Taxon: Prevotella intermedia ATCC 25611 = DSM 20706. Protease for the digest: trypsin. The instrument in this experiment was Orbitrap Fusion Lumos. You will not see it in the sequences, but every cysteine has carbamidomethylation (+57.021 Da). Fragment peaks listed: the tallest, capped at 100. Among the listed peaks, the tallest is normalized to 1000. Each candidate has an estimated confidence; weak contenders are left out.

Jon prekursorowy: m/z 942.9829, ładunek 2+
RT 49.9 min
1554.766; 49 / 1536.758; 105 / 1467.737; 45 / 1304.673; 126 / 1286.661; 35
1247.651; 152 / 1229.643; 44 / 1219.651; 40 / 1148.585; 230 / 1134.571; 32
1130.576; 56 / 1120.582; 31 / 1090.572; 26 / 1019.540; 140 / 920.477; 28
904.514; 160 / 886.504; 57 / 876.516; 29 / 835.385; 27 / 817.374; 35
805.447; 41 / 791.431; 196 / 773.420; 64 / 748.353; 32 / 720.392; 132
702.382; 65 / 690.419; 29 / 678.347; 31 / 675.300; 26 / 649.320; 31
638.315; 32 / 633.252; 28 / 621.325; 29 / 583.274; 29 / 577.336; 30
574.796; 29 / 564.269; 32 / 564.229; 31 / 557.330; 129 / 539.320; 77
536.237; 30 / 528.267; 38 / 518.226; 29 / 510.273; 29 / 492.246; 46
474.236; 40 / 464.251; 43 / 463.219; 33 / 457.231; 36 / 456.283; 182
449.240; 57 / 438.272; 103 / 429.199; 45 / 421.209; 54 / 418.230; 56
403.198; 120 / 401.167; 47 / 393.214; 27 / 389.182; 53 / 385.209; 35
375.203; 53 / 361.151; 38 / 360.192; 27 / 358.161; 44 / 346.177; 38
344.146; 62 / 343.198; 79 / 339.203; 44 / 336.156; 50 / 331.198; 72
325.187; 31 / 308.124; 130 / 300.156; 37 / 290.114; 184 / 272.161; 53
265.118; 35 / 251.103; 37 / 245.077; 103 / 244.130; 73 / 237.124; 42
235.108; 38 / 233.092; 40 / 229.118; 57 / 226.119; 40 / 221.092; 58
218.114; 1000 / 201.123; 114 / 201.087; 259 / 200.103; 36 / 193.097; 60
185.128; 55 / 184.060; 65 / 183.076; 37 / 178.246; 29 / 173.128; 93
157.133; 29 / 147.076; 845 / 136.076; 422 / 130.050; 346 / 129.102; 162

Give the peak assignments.
130.050 -> y1-NH3 | 136.076 -> Imm-Y | 147.076 -> y1 | 157.133 -> int AL-CO | 173.128 -> int SI-CO | 185.128 -> int AL | 193.097 -> int GY-CO | 200.103 -> y2-H2O | 201.087 -> y2-NH3 | 201.123 -> int SI | 218.114 -> y2 | 221.092 -> int GY | 229.118 -> int LD | 233.092 -> int YS-H2O | 235.108 -> int YA | 237.124 -> int TY-CO | 244.130 -> int DK | 245.077 -> int DE | 251.103 -> int YS | 265.118 -> int TY | 272.161 -> int SIA | 290.114 -> int GYS-H2O | 300.156 -> int ALD | 308.124 -> int GYS | 325.187 -> b3-H2O | 331.198 -> y3 | 336.156 -> int TYA | 343.198 -> b3 | 344.146 -> int DEV | 358.161 -> int LDE | 401.167 -> int DEVG | 418.230 -> y4 | 421.209 -> int GYSI | 429.199 -> int ALDE | 438.272 -> b4-H2O | 449.240 -> int LTYA | 456.283 -> b4 | 457.231 -> int LDEV | 463.219 -> int YALD | 510.273 -> b9²⁺ | 539.320 -> b5-H2O | 557.330 -> b5 | 564.269 -> y5-NH3 | 574.796 -> b10²⁺ | 638.315 -> y6 | 702.382 -> b6-H2O | 720.392 -> b6 | 773.420 -> b7-H2O | 791.431 -> b7 | 876.516 -> a8 | 886.504 -> b8-H2O | 904.514 -> b8 | 1019.540 -> b9 | 1120.582 -> a10 | 1130.576 -> b10-H2O | 1148.585 -> b10 | 1219.651 -> a11 | 1229.643 -> b11-H2O | 1247.651 -> b11 | 1286.661 -> b12-H2O | 1304.673 -> b12 | 1467.737 -> b13 | 1536.758 -> b14-H2O | 1554.766 -> b14

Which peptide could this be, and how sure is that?
VDKLTYALDEVGYSIAQ (99%)

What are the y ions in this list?
y1, y2, y3, y4 and y6.

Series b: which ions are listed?
b3, b4, b5, b6, b7, b8, b9, b10, b11, b12, b13 and b14.